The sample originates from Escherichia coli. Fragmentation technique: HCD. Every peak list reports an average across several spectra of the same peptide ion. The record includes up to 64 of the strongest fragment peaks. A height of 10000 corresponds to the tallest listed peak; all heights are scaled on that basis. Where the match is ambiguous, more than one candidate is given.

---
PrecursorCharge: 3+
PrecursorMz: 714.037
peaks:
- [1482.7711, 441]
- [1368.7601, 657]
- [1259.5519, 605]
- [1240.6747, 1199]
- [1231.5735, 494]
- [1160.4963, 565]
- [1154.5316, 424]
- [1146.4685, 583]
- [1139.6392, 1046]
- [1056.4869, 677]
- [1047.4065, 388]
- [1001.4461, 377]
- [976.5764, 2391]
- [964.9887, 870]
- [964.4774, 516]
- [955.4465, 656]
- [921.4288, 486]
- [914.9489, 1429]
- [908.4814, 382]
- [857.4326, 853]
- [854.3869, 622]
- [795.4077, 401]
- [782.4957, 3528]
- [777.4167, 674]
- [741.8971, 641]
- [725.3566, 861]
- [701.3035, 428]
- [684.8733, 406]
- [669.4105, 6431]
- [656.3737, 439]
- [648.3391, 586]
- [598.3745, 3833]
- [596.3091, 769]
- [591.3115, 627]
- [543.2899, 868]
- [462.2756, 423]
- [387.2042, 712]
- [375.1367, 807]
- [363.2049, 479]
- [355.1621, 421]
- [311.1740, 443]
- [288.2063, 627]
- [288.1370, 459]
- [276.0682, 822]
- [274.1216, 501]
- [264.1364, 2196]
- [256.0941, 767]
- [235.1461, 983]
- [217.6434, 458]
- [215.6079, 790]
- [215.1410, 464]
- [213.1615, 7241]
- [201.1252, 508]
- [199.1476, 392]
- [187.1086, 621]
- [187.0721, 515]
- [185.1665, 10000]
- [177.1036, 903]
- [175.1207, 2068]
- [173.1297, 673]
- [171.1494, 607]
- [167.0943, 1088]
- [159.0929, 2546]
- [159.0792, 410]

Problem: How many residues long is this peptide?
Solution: A total of 19 residues.

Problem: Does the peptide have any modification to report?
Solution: Yes, the peptide is modified: carbamidomethylation on C5 and carbamidomethylation on H12.

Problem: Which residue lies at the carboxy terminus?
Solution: Arginine, written R.

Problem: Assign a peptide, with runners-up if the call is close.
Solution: IVVDC[Carbamidomethyl]ANGATYH[Carbamidomethyl]IAPNVLR (0.99)

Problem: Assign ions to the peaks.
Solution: 175.1207 (y1); 288.2063 (y2); 598.3745 (y5); 669.4105 (y6); 782.4957 (y7); 976.5764 (y8); 1139.6392 (y9); 1240.6747 (y10); 656.3737 (y11 2+); 1368.7601 (y12); 684.8733 (y12 2+); 1482.7711 (y13); 741.8971 (y13 2+); 777.4167 (y14 2+); 857.4326 (y15 2+); 914.9489 (y16 2+); 964.4774 (y17 2+); 213.1615 (b2); 185.1665 (a2); 171.1494 (VV-CO internal); 199.1476 (VV internal); 276.0682 (DC[Carbamidomethyl] internal); 311.1740 (PNV internal); 375.1367 (VDC[Carbamidomethyl] internal); 964.9887 (y17 2+ isotope)

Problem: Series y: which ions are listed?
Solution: y1, y2, y5, y6, y7, y8, y9, y10, y11, y12, y13, y14, y15, y16 and y17.

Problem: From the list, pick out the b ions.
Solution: b2.

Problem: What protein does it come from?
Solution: Phosphoglucosamine mutase (glmM, P31120), residues 177 to 195.